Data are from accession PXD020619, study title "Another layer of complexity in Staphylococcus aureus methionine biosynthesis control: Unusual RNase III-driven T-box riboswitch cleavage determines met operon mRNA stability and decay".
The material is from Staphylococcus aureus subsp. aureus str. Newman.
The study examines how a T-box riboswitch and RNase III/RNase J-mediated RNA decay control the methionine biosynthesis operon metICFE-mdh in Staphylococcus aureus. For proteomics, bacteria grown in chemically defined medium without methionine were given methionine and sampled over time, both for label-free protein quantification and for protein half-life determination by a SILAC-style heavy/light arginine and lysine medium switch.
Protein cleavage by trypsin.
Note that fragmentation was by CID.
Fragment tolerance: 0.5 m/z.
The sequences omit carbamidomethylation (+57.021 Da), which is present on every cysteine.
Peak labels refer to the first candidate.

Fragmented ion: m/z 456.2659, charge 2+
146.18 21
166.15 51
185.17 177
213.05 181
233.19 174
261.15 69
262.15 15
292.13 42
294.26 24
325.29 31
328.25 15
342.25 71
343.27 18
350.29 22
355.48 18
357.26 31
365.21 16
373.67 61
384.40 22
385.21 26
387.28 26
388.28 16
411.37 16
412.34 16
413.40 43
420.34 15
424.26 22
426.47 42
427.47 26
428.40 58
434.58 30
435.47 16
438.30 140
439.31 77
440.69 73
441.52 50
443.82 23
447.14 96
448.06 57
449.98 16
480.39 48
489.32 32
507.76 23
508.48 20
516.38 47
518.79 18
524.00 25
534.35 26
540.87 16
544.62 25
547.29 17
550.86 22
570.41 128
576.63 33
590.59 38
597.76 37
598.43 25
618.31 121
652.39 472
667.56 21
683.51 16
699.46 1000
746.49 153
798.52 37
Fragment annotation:
ion	m/z
y1	166.15
a2	185.17
b2	213.05
y2	294.26
b3	342.25
b4-NH3	438.30
precursor-H2O²⁺	447.14
y4	570.41
b5	618.31
y5	699.46
b6	746.49
y6	798.52
Best match: LVELYKF
Chance of being right: 0.99
Close rivals: none
PTMs: none
Chemical formula: C46H70N8O11
Measured neutral mass: 910.517 Da